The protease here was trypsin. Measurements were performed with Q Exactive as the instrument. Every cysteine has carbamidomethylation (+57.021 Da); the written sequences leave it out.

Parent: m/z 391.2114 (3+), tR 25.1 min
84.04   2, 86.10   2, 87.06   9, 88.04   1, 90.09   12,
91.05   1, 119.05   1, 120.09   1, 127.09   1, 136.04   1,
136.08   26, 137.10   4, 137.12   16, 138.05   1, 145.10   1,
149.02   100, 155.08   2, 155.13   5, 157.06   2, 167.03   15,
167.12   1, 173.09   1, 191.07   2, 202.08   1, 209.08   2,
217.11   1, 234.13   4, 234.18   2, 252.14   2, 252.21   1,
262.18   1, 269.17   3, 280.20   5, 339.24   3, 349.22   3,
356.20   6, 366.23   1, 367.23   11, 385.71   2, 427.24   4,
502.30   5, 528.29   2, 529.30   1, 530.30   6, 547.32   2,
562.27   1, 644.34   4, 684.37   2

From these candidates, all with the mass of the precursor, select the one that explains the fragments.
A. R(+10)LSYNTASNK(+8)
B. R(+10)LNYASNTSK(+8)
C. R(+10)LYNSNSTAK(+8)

R(+10)LSYNTASNK(+8) (A). Totals of matched b and y ions: 9 for A, 2 for B and 4 for C.

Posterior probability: 99%
Fragment annotation: immonium L/I 86.10, immonium N 87.06, immonium Y 136.08, y1-H2O 137.12, y1 155.13, y2-NH3 252.14, a2 252.21, y2 269.17, b2 280.20, a3 339.24, b3-H2O 349.22, y3 356.20, b3 367.23, y4 427.24, a4 502.30, y5 528.29, b4 530.30, b5 644.34